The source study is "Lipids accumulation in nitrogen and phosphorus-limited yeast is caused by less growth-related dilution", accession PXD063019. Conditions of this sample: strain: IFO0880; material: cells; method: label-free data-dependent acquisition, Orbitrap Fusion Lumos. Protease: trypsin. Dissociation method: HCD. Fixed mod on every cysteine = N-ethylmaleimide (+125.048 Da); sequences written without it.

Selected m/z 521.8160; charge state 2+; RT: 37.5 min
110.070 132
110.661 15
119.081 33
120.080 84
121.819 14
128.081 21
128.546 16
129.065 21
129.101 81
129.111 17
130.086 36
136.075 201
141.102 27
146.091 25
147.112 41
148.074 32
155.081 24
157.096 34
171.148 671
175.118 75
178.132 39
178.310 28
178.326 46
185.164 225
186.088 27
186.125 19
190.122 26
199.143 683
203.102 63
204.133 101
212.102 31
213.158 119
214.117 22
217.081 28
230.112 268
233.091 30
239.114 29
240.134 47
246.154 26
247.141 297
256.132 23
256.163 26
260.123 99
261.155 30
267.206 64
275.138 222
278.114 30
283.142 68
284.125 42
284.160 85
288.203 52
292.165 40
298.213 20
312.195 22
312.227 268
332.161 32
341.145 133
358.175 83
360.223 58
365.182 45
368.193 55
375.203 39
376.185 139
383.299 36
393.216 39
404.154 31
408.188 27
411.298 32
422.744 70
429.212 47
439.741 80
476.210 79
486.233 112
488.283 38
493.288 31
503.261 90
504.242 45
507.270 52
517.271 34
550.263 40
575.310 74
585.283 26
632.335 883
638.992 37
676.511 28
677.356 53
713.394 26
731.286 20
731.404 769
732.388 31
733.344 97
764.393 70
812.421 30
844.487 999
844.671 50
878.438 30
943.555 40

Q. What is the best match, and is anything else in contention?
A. VVIVGSQGVGK (secure, 99%)

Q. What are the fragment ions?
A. 147.11 [y(1)], 204.13 [y(2)], 360.22 [y(4)], 488.28 [y(5)], 575.31 [y(6)], 632.34 [y(7)], 731.40 [y(8)], 844.49 [y(9)], 422.74 [y(9)^2+], 943.56 [y(10)], 199.14 [b(2)], 312.23 [b(3)], 411.30 [b(4)], 129.10 [y(1)-H2O], 130.09 [y(1)-NH3], 186.13 [y(2)-H2O], 713.39 [y(8)-H2O], 171.15 [a(2)], 383.30 [a(4)], 157.10 [internal-VG], 185.16 [internal-VI-CO], 186.09 [internal-QG], 213.16 [internal-VI], 214.12 [internal-GVG]

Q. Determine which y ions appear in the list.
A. y1, y2, y4, y5, y6, y7, y8, y9 and y10.

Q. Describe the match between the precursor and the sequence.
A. theoretical_mz=521.8164; error=-0.8 ppm.

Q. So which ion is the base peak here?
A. m/z: 844.487 | Ion: y(9) | Description: the last 9 residues (IVGSQGVGK), charge 1+

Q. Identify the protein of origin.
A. BY PROTMAP: gi|342319743|gb|EGU11690.1| putative Rab family GTP-binding protein [Rhodotorula glutinis ATCC 204091] (FGENESH: predicted gene_6.443, A0A0K3CGI3, Rhodotorula toruloides), residues 246 to 256; it is shared, with other genes numbering 2.